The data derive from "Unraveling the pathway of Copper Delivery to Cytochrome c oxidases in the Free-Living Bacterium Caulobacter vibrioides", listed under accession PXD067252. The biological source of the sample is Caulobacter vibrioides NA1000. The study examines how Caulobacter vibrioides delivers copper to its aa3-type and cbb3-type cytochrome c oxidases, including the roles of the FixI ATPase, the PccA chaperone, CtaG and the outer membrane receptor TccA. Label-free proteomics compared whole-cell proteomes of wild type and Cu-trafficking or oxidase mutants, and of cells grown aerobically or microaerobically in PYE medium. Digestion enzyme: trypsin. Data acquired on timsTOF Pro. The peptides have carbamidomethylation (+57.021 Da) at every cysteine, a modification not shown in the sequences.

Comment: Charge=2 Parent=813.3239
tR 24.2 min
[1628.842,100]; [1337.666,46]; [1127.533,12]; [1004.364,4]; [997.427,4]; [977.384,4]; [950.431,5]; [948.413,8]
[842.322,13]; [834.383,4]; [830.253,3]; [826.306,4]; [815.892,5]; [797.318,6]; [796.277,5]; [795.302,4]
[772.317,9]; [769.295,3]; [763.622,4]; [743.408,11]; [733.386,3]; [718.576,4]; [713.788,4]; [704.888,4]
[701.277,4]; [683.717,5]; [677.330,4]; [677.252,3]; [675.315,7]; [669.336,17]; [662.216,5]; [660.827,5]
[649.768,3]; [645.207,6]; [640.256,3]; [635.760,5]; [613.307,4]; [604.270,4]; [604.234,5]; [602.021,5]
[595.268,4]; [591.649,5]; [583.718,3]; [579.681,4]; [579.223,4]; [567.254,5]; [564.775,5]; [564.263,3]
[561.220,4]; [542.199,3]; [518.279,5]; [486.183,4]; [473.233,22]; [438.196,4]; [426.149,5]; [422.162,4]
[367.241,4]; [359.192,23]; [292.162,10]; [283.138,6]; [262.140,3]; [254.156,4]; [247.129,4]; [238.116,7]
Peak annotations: y2 +DK at 262.140 | y3 +P at 359.192 | y4 +N at 473.233 | y5 +M at 604.270 | y6 +A at 675.315 | y8 +CL at 948.413 | b4-H2O at 426.149 | b9-H2O at 1004.364
ID: EPGCSM[+15.9949]CLAMNPDK (prob. 90%)
Intensity explained: 15%
From protein: 3-isopropylmalate dehydratase large subunit (leuC, B8GY66)
Location: 412-425
Observed mass: 1624.633 Da